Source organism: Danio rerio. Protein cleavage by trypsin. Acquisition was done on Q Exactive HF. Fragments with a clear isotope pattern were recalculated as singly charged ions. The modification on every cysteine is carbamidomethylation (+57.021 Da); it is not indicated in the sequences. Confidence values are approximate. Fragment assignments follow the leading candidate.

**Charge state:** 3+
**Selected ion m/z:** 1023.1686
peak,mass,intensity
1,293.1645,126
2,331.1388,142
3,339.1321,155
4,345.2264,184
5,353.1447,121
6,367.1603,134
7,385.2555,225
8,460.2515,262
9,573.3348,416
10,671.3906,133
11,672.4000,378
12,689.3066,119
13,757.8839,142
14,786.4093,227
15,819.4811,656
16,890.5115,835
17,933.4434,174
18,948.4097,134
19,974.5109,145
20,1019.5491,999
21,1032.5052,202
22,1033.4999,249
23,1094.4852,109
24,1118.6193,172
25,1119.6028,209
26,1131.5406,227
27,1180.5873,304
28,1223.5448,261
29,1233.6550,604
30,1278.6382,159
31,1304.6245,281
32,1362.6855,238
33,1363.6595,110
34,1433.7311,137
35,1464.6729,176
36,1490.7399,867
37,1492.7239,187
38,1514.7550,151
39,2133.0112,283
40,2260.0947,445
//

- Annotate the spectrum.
  y3 +AVR at 345.23 | y4 +D at 460.25 | y5 +I at 573.33 | y6 +V at 672.40 | y7 +F at 819.48 | y8 +A at 890.51 | y9 +E at 1019.55 | y10 +V at 1118.62 | y11 +D at 1233.66 | y12 +E at 1362.69 | y13 +A at 1433.73 | y14 +G at 1490.74 | b9 at 1094.49 | b10 +E at 1223.54 | b12 +LQ at 1464.67 | b6-H2O at 689.31 | b8-H2O at 948.41

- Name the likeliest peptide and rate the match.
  {"EISFETMQQELQIGAEDVEAFVIDAVR": "99%"}